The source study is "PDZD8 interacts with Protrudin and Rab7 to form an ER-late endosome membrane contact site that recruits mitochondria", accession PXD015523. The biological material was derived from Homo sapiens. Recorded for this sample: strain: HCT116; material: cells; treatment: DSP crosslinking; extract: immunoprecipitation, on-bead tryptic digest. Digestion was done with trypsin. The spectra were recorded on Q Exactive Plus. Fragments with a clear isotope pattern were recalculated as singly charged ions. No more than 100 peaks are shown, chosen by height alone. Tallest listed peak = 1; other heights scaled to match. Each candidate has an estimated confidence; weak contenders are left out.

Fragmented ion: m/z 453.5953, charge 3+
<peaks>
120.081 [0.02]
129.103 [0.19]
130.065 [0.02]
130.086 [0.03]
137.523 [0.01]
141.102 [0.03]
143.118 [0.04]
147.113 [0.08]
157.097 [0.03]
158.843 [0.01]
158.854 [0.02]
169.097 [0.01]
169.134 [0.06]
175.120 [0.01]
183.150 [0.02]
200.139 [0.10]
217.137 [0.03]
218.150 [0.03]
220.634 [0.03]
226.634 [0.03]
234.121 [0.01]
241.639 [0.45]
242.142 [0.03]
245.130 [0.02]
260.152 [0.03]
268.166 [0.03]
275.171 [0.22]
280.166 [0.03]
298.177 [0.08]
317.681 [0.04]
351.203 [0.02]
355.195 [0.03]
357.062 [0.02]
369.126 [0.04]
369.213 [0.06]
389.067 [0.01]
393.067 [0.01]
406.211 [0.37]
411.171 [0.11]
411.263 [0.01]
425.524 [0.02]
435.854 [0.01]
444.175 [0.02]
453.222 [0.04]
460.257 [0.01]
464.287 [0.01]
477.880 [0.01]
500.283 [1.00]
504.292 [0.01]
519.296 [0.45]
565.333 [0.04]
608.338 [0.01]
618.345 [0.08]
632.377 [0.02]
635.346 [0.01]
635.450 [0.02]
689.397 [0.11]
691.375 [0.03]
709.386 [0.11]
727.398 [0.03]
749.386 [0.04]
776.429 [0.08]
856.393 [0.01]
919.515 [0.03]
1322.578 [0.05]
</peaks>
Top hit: APVTLTSGILMGAK, probability 99%
Mods: none | Precursor error: +0.1 ppm | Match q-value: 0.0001 | Source protein: Trafficking kinesin-binding protein 1 (TRAK1, Q9UPV9)
Fragment matches: y1-H2O 129.10, y1-NH3 130.09, a2 141.10, y1 147.11, b2 169.10, y2-H2O 200.14, y2 218.15, y5^2 260.15, b3 268.17, y3 275.17, PVT-H2O internal 280.17, PVT internal 298.18, b4-H2O 351.20, b4 369.21, y4 406.21, PVTL internal 411.26, b5-H2O 464.29, y5 519.30, b6-H2O 565.33, y6 632.38, y7 689.40, b8-H2O 709.39, b8 727.40, y8 776.43